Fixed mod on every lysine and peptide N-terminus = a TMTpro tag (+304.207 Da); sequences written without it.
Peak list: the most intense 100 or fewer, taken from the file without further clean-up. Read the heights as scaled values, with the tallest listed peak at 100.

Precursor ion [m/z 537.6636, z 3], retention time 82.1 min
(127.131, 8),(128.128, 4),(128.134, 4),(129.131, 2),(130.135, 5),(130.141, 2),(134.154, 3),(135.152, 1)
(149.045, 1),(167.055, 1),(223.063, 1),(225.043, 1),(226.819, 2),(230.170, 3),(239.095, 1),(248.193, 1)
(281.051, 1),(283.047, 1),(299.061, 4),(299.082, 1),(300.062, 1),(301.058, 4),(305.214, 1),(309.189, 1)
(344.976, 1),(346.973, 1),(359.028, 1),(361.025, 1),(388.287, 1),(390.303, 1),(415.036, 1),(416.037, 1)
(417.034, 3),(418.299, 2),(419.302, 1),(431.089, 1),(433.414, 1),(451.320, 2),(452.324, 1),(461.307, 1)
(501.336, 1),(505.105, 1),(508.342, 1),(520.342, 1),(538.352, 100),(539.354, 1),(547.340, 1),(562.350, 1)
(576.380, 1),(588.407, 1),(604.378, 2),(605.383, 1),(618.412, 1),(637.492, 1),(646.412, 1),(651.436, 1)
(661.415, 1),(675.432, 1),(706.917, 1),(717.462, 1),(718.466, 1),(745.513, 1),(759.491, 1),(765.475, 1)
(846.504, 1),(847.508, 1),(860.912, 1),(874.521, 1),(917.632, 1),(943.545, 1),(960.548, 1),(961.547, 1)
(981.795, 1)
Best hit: IWIENLSK
Confidence: 99%
Other possibilities: n/a
Mods: only the fixed ones
Monoisotopic mass: 1609.9689 Da
Error: +0.1 ppm
Cleavages seen: 6 of 7
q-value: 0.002
Marked peaks: 451.32 [y1+] | 651.44 [y3+] | 765.48 [y4+] | 418.30 [b1+] | 604.38 [b2+] | 717.46 [b3+] | 846.50 [b4+] | 960.55 [b5+] | 520.34 [y2-H2O+] | 390.30 [a1+] | 576.38 [a2+] | 305.21 [cleaved tag] | 127.13 [reporter] | 128.13 [reporter] | 128.13 [reporter] | 129.13 [reporter] | 130.14 [reporter] | 130.14 [reporter] | 134.15 [reporter] | 135.15 [reporter] | 419.30 [b1+ isotope] | 452.32 [y1+ isotope] | 605.38 [b2+ isotope] | 718.47 [b3+ isotope] | 847.51 [b4+ isotope] | 961.55 [b5+ isotope]

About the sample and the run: Digestion was done with trypsin. The peptides were measured on Orbitrap Fusion Lumos.